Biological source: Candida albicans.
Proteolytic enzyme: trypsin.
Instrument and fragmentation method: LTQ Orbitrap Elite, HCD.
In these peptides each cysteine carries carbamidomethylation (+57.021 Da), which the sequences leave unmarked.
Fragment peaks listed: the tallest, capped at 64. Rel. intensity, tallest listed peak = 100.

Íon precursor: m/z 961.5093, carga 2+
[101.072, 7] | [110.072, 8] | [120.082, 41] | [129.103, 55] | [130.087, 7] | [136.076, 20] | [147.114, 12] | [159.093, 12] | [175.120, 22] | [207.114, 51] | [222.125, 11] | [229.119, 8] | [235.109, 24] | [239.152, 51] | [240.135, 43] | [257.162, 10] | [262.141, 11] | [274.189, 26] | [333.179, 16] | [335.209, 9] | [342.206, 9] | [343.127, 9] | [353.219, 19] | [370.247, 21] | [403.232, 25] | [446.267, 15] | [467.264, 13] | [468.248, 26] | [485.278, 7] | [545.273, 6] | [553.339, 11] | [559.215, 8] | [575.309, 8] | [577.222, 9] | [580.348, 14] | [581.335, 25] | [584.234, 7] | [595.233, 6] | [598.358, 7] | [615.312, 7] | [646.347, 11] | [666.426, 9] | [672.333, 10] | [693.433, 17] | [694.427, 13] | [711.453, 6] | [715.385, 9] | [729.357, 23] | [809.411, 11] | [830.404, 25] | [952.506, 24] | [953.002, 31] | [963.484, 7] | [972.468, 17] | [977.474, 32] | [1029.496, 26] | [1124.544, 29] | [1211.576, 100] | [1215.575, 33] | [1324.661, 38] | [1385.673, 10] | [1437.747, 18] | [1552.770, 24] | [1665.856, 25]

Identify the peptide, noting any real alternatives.
QKLDLISFFTGGPDEVR, 99%

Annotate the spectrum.
a1 = 101.07, F immonium = 120.08, y1 = 175.12, internal-LD = 229.12, b2-H2O = 239.15, b2-NH3 = 240.14, b2 = 257.16, y2 = 274.19, internal-LDL = 342.21, b3-NH3 = 353.22, b3 = 370.25, y3 = 403.23, b4-H2O = 467.26, b4-NH3 = 468.25, b4 = 485.28, b5-H2O = 580.35, b5-NH3 = 581.34, b5 = 598.36, y5 = 615.31, y6 = 672.33, b6-H2O = 693.43, y7 = 729.36, y8 = 830.40, precursor-H2O²⁺ = 952.51, precursor-NH3²⁺ = 953.00, y9 = 977.47, y10 = 1124.54, y11 = 1211.58, y12 = 1324.66, y13 = 1437.75, y14 = 1552.77, y15 = 1665.86
Apparently also in the isolation window: SFSDTGIWGYYAEIADK (2+, m/z 961.95): y1 = 147.11, b2 = 235.11, y2 = 262.14, y3 = 333.18, y4 = 446.27, y5 = 575.31, y6 = 646.35, y7 = 809.41, y8 = 972.47, y9 = 1029.50, y10 = 1215.58, y12 = 1385.67